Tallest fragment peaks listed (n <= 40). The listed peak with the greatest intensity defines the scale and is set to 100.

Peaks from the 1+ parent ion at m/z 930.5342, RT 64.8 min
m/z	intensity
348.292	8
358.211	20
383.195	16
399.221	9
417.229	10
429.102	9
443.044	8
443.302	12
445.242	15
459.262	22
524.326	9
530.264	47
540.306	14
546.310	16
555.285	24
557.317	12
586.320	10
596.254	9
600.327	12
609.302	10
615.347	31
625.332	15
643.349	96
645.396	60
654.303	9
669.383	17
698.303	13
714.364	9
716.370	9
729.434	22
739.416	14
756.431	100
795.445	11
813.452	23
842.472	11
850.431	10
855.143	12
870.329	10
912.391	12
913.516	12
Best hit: SPTPFIIGV
ID confidence: 98%
Competing matches: none
Modifications: none; Calculated monoisotopic mass: 929.5222 Da; Precursor mass error: +5.1 ppm; Bonds covered: 6 of 8; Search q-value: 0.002; Protein match: Myotubularin-related protein 13 (SBF2, Q86WG5); Neutral mass: 929.527 Da; Order not shown by the fragments: S1-T3
Peaks accounted for:
b7: 756.43
b6: 643.35
y6: 645.40
b5: 530.26
a6: 615.35
b8: 813.45
internal TPFI: 459.26
internal PFI: 358.21
b4: 383.20
b6-H2O: 625.33
precursor-NH3: 913.52
b8-H2O: 795.45

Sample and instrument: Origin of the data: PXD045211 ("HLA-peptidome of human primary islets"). The sample material stems from Homo sapiens. The study asks how interferon-alpha changes the HLA class I peptide repertoire presented by pancreatic beta cells, relevant to type 1 diabetes. This dataset holds the validation arm: HLA-I-bound peptides eluted from untreated primary human islet preparations from two non-diabetic donors, each injected twice. Sample conditions: material: pancreatic islets; clinical group: non-diabetic donor; treatment: none (untreated); extract: HLA class I-bound peptides (W6/32 immunoprecipitation). Protease treatment was omitted before the peptides were measured. The measurements were made on timsTOF SCP.